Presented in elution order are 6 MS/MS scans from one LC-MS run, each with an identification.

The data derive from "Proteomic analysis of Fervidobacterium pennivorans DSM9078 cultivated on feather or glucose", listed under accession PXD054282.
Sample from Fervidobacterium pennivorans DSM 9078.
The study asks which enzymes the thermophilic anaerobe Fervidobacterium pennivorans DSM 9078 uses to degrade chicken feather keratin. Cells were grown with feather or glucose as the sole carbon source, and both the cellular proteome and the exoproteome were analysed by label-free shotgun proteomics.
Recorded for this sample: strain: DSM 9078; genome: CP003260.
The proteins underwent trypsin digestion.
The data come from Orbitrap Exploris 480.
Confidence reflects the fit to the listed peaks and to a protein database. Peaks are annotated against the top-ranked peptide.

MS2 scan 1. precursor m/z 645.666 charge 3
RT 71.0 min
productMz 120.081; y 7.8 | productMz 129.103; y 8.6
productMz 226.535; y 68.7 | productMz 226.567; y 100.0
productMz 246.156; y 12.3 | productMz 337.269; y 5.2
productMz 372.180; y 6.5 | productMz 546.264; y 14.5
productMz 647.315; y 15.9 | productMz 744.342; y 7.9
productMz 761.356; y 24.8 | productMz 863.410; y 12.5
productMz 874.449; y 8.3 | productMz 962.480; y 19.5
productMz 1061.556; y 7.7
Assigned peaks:
246.156	y2
546.264	y5
647.315	y6
761.356	y7
874.449	y8
863.410	b7
962.480	b8
1061.556	b9
372.180	y7-H2O++
120.081	imm F
Sequence: SKEEELFVVLNTANDAR
How sure: 90%
Molecular formula: C83H135N23O30; Share of listed intensity explained: 41%; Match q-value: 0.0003; Source protein: Alpha-amylase (Ferpe_1956, H9UER2); Order not shown by the fragments: S1-F7, A13-D15, A16-R17

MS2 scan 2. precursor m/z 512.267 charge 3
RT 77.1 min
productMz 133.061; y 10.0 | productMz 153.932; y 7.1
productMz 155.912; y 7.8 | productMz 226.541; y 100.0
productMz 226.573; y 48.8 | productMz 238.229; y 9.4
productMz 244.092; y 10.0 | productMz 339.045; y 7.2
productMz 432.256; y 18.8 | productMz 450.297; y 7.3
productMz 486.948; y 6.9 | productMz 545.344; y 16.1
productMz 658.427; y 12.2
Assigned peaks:
432.256	y4
545.344	y5
658.427	y6
244.092	b2
Sequence: DQNEFDKIISLGR
How sure: 85%
Other candidates: DQNEFDKIISIGR (prob. 5%)
I/L variants: identical fragment masses.
Molecular formula: C66H107N19O23; Share of listed intensity explained: 22%; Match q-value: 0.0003; Source protein: SagB-type dehydrogenase domain protein (Ferpe_1310, H9UCZ4); Order not shown by the fragments: D1-Q2, N3-K7, S10-R13

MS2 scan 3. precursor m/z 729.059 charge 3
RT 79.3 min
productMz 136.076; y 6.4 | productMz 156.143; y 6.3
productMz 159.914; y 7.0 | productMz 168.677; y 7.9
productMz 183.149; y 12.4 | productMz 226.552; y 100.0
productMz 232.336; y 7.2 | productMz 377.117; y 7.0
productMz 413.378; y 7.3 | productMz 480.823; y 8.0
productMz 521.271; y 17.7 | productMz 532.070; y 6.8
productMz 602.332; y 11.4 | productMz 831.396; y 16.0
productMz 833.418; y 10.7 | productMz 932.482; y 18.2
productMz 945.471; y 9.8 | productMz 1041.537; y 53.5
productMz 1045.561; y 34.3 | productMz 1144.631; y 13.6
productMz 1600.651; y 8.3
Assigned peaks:
602.332	y5
831.396	y7
1041.537	y9
521.271	y9++
833.418	b7
932.482	b8
1045.561	b9
1144.631	b10
136.076	imm Y
Sequence: AYVDRIDVLVPLNDNAIER
How sure: 90%
Molecular formula: C96H157N27O31; Share of listed intensity explained: 49%; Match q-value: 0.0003; Source protein: 2-oxoacid:acceptor oxidoreductase, alpha subunit (Ferpe_0301, H9UA99); Order not shown by the fragments: A1-D7, P11-L12, N13-D14, N15-R19

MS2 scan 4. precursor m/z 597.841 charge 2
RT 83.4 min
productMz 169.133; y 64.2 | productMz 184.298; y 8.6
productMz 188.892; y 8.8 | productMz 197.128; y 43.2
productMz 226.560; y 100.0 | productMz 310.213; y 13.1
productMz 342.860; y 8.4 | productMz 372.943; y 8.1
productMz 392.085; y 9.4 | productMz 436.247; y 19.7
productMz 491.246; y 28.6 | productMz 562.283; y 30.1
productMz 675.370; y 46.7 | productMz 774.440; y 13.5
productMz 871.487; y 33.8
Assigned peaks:
491.246	y5
562.283	y6
675.370	y7
774.440	y8
871.487	y9
436.247	y9++
197.128	a2
310.213	IVP internal
Sequence: [Gln->pyro-Glu]-QIVPVLAGSAEK
How sure: 90%
Molecular formula: C54H91N13O17; Share of listed intensity explained: 52%; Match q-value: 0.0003; Source protein: Elongation factor G (Ferpe_0029, H9U9J8); Order not shown by the fragments: Q1-V3, G8-K12

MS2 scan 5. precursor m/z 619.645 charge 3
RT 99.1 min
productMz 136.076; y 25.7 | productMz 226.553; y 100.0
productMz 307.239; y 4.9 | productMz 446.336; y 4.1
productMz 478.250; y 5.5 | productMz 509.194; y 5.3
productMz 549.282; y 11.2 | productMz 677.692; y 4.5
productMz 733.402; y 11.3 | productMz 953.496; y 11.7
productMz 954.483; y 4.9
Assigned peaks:
478.250	y4
549.282	y5
733.402	y7
953.496	y9
136.076	imm Y
Sequence: EQESAFLVGYIAAAMTR
How sure: 90%
Molecular formula: C82H129N21O26S; Share of listed intensity explained: 35%; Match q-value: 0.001; Source protein: ABC-type transport system, periplasmic component/surface lipoprotein (Ferpe_0004, H9U9H4); Order not shown by the fragments: E1-V8, G9-Y10, I11-A12, A14-R17

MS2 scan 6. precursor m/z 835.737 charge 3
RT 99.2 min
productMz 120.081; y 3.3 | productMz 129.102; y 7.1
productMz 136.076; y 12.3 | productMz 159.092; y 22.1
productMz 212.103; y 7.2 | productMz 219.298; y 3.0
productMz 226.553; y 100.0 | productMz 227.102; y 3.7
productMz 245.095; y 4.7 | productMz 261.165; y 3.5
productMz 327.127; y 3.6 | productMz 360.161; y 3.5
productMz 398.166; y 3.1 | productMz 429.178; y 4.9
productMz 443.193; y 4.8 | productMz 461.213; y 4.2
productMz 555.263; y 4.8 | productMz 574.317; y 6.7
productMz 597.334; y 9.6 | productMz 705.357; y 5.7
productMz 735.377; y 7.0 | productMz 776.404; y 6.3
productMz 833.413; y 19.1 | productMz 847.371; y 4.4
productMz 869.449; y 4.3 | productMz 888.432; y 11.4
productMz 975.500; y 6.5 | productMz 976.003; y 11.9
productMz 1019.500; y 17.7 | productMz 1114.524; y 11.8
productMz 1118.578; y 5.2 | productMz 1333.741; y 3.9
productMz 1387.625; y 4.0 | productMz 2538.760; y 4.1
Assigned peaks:
574.317	y6
705.357	y7
776.404	y8
833.413	y9
1019.500	y10
1118.578	y11
888.432	b8
1114.524	b10
1387.625	b13
129.102	y1-H2O
429.178	PEMA internal
555.263	PM[Oxidation]PNV internal
136.076	imm Y
159.092	imm W
Sequence: YGLPM[Oxidation]PNVPEMAAVWGAMGDALAK
How sure: 90%
Molecular formula: C112H173N27O32S3; Share of listed intensity explained: 41%; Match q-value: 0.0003; Source protein: Maltose-binding periplasmic protein (Ferpe_0984, H9UC51); Order not shown by the fragments: Y1-V8, P9-E10, M11-A13, G19-K24